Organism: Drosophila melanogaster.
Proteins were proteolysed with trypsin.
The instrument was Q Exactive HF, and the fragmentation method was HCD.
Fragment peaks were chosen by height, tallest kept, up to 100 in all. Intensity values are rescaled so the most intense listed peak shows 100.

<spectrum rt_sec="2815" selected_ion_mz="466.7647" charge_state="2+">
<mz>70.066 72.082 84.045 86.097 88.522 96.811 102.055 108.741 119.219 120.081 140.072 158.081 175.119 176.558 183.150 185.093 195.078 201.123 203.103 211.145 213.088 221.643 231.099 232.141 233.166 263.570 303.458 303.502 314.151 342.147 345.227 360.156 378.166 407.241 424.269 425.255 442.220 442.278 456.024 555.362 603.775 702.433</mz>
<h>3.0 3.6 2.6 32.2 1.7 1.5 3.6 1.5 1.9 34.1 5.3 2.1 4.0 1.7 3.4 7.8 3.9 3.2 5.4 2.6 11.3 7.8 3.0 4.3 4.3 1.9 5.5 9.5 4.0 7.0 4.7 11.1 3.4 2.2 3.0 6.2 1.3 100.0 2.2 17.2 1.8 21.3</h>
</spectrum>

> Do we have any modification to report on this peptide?
No, none.

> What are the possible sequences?
ETFLPIGR [very strong, 99%]

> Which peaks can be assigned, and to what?
70.066,Imm-P
84.045,Imm-E-H2O
86.097,Imm-L/I
102.055,a1
120.081,Imm-F
175.119,y1
183.150,internal LP-CO
203.103,a2
211.145,internal LP
213.088,b2-H2O
221.643,y4^2+
231.099,b2
232.141,y2
345.227,y3
360.156,b3-H2O
378.166,b3
424.269,y4-H2O
425.255,y4-NH3
442.278,y4
555.362,y5
702.433,y6

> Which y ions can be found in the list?
y1, y2, y3, y4, y5 and y6.